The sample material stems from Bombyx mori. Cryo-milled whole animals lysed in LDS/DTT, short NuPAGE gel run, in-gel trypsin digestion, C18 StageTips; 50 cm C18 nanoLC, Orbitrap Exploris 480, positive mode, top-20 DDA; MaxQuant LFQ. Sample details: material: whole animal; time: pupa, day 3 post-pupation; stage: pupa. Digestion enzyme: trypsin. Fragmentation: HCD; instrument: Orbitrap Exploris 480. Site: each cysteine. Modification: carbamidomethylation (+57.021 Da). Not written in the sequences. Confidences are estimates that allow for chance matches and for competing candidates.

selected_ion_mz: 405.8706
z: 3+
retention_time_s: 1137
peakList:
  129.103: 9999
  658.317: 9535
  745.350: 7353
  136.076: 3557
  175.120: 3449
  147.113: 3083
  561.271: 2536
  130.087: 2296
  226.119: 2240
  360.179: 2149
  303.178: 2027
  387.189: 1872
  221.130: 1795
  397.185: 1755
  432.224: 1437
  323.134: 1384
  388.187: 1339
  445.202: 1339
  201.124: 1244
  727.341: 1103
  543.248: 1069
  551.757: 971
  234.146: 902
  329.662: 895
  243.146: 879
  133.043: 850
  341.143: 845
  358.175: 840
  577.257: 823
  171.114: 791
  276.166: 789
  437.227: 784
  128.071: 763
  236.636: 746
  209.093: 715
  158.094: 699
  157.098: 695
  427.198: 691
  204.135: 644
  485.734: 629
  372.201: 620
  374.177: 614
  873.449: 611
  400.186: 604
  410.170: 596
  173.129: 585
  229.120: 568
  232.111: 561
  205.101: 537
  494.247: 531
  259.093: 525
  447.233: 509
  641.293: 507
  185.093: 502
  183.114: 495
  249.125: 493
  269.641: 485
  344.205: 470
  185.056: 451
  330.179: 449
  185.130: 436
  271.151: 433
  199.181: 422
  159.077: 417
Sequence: IDNKSPEEQR
Probability: 0.99
Not ruled out: none in contention
Modifications: none; Monoisotopic mass: 1214.5891 Da; Explained intensity: 43%; Backbone bonds with an ion: 9 of 9; Organism: Bombyx mori
Fragment ions: 158.09 = y1-NH3 | 175.12 = y1 | 201.12 = a2 | 229.12 = b2 | 303.18 = y2 | 329.66 = y5++ | 330.18 = NKS internal | 358.18 = DNK internal | 432.22 = y3 | 437.23 = y7++ | 445.20 = DNKS internal | 485.73 = y8-NH3++ | 494.25 = y8++ | 543.25 = y4-H2O | 551.76 = y9++ | 561.27 = y4 | 641.29 = y5-NH3 | 658.32 = y5 | 727.34 = y6-H2O | 745.35 = y6 | 873.45 = y7